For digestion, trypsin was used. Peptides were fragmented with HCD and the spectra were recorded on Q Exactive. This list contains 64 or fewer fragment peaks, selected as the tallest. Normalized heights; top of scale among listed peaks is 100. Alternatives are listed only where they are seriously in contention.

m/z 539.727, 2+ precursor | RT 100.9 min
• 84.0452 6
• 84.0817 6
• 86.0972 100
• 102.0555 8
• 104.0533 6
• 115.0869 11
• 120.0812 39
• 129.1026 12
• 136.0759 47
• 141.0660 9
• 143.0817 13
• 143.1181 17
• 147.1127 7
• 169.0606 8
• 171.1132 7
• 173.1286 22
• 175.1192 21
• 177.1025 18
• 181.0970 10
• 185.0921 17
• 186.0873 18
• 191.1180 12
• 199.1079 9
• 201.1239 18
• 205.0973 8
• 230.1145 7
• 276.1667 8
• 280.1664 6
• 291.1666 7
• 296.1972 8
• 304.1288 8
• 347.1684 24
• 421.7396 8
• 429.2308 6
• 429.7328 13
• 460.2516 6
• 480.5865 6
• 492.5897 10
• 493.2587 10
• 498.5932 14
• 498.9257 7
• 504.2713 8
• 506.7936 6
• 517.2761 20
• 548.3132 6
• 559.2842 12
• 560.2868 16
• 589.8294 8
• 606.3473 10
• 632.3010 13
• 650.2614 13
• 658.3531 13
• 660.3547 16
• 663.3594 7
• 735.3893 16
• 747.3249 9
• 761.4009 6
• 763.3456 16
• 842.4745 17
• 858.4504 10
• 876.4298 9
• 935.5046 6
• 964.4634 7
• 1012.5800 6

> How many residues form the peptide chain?
10 residues long.

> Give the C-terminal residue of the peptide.
R = arginine.

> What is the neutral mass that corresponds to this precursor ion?
With 1.00728 as the proton mass, (m/z − 1.00728) × 2 = 1077.439 Da.

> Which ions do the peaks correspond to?
y1	175.1192
y3	347.1684
y4	460.2516
y5	517.2761
y6	632.3010
y7	747.3249
b2	169.0606
a1	84.0452
a2	141.0660
a3	304.1288
immonium L/I	86.0972
immonium Y	136.0759

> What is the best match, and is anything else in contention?
  (-17.03)-QGYDDGLGDR - 99%

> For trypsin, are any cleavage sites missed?
Missed sites: 0.

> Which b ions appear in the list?
b2.

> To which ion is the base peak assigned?
m/z 86.0972 is identified as immonium L/I, representing the immonium ion of leucine or isoleucine.